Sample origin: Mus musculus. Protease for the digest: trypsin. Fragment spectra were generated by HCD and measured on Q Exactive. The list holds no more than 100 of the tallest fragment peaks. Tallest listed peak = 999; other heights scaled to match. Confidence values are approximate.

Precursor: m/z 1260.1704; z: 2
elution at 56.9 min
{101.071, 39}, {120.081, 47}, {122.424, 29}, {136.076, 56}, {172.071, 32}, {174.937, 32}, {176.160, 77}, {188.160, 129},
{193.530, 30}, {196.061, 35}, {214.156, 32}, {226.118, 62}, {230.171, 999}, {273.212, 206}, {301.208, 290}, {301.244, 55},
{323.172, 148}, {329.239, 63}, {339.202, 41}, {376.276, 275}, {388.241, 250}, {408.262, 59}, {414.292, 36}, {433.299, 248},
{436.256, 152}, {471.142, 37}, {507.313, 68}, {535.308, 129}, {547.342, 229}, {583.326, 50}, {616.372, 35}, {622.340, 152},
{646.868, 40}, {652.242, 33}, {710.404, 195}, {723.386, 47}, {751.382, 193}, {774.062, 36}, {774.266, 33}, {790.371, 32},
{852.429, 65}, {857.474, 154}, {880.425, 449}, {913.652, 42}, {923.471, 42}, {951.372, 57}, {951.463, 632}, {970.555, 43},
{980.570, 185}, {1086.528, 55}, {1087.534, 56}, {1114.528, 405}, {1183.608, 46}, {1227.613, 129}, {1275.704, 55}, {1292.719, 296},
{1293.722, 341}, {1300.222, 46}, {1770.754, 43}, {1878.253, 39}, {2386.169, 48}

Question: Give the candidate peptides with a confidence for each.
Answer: [TMT6plex]-ASFSEEAYIPPQIFYNGK[TMT6plex] 99%

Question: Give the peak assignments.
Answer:
101.071  imm Q
120.081  imm F
136.076  imm Y
172.071  int. NG
226.118  int. PQ
230.171  tag ion
273.212  a(1)
301.208  b(1)
323.172  int. PPQ
339.202  int. PQI
376.276  y(1)
388.241  b(2)
433.299  y(2)
436.256  int. IPPQ
507.313  a(3)
535.308  b(3)
547.342  y(3)
583.326  int. PPQIF
622.340  b(4)
646.868  y(9)++
710.404  y(4)
723.386  a(5)
751.382  b(5)
852.429  a(6)
857.474  y(5)
880.425  b(6)
923.471  a(7)
951.463  b(7)
970.555  y(6)
1086.528  a(8)
1087.534  a(8) M+1
1114.528  b(8)
1227.613  b(9)
1275.704  y(9)-NH3
1292.719  y(9)
1293.722  y(9) M+1

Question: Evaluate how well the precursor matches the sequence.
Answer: Referenced to the computed m/z of 1260.1648, the error is +4.5 ppm.

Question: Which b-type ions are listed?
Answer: b1, b2, b3, b4, b5, b6, b7, b8 and b9.

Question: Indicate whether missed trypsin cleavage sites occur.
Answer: None were missed.